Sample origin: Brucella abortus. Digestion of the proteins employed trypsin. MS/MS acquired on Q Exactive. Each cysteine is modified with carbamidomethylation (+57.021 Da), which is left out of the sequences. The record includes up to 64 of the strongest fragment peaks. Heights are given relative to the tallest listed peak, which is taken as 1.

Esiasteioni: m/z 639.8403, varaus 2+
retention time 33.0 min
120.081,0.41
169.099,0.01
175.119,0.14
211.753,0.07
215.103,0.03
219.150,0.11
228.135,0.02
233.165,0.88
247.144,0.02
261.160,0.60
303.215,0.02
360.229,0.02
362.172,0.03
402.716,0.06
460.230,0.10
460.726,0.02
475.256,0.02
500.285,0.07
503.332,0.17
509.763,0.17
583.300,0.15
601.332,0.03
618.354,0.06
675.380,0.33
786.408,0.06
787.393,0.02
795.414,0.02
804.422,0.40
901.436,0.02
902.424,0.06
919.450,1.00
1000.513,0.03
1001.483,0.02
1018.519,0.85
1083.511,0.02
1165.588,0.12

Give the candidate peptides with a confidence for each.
{"LFVDEGDTVKR": "99%"}

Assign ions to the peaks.
y1 175.12; y2 303.22; y4 503.33; y5 618.35; y6 675.38; y7 804.42; y7 2+ 402.72; y8 919.45; y8 2+ 460.23; y9 1018.52; y9 2+ 509.76; y10 1165.59; y10 2+ 583.30; b2 261.16; b3 360.23; b4 475.26; y5-NH3 601.33; y7-H2O 786.41; y7-NH3 787.39; y8-H2O 901.44; y8-NH3 902.42; y9-H2O 1000.51; y9-NH3 1001.48; a2 233.17; internal VD 215.10; internal FV-CO 219.15; internal FV 247.14; internal FVD 362.17; immonium F 120.08

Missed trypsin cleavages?
The count is 1, after K10.

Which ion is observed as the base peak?
For m/z 919.450, the assignment is y8: the last 8 residues (DEGDTVKR), charge 1+.

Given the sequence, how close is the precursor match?
theoretical_mz=639.8381; error=+3.5 ppm.